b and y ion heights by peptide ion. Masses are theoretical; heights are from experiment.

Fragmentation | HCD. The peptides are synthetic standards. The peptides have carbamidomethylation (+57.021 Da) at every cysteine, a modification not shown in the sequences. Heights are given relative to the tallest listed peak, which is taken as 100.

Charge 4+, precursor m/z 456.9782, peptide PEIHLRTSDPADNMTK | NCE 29
147.11 5 y1
227.10 11 b2
248.16 11 y2
340.19 3 b3
350.52 18 b9+++
373.72 1 b6++
379.20 5 y3
388.68 3 y7++
477.25 3 b4
493.24 8 y4
525.27 100 b9++
573.80 12 b10++
608.27 29 y5
666.83 3 b12++
679.31 6 y6
723.85 1 b13++
776.36 3 y7
1049.54 3 b9

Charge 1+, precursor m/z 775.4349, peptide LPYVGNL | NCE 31
211.14 63 b2
246.14 7 y2
303.17 7 y3
374.21 100 b3
402.23 16 y4
473.28 43 b4
530.30 14 b5
565.30 5 y5
644.34 22 b6
662.35 56 y6

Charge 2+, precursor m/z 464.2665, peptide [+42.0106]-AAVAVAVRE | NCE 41
148.06 6 y1
185.09 46 b2
284.16 48 b3
304.16 9 y2
355.20 16 b4
403.23 12 y3
474.27 38 y4
573.34 52 y5
644.37 100 y6
743.44 10 y7
814.48 4 y8

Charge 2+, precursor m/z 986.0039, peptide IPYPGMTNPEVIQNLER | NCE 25
175.12 4 y1
211.14 14 b2
304.16 1 y2
374.21 11 b3
417.25 2 y3
471.26 1 b4
531.29 3 y4
659.35 5 y5
760.37 3 b7
772.43 6 y6
799.40 100 y14++
871.50 3 y7
874.41 8 b8
880.94 33 y15++
929.46 28 y16++
1000.54 2 y8
1097.59 25 y9
1199.58 2 b11
1211.64 9 y10
1312.69 11 y11
1443.73 2 y12
1500.75 4 y13
1597.80 21 y14
1760.86 8 y15

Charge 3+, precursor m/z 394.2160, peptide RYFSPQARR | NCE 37
175.12 100 y1
201.63 8 y3++
314.19 27 y5++
320.17 58 b2
331.22 5 y2
357.70 8 y6++
402.26 10 y3
431.24 10 y7++
467.24 51 b3
512.77 34 y8++
530.32 6 y4
554.27 73 b4
627.37 9 y5
651.32 6 b5
714.40 6 y6
850.42 9 b7

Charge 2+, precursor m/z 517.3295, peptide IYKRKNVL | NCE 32
132.10 6 y1
231.17 9 y2
277.15 9 b2
345.23 4 b5++
379.26 17 y6++
402.25 18 b6++
451.78 91 b7++
460.79 100 y7++
473.31 6 y4
629.41 18 y5
689.45 9 b5
757.50 91 y6
803.49 14 b6
902.56 8 b7
920.57 77 y7

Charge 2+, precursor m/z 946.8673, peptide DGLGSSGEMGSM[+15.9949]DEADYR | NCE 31
173.06 5 b2
175.12 16 y1
286.14 12 b3
338.18 100 y2
343.16 12 b4
430.19 4 b5
453.21 18 y3
524.25 22 y4
653.29 29 y5
768.32 22 y6
834.33 6 b9
915.35 8 y7
1002.38 6 y8
1059.40 48 y9
1190.45 34 y10
1319.49 5 y11
1376.51 21 y12
1463.54 17 y13

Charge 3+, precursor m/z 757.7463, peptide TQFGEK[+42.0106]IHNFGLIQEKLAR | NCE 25
175.12 3 y1
230.11 46 b2
246.16 2 y2
377.18 7 b3
429.26 3 y7++
487.34 2 y4
616.38 3 y5
644.87 3 y11++
651.32 2 b11++
707.86 3 b12++
713.40 11 y12++
744.44 7 y6
769.94 7 y13++
855.00 8 y14++
857.52 4 y7
919.52 4 y15++
948.03 37 y16++
1013.54 4 b17++
1021.56 100 y17++
1288.74 2 y11
1425.80 2 y12

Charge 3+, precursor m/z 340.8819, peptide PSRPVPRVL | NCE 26
132.10 1 y1
171.10 1 b3++
219.63 3 b4++
242.67 2 y4++
269.16 4 b5++
395.74 1 b7++
418.78 4 y7++
462.29 100 y8++
484.32 25 y4
537.31 2 b5
680.45 10 y6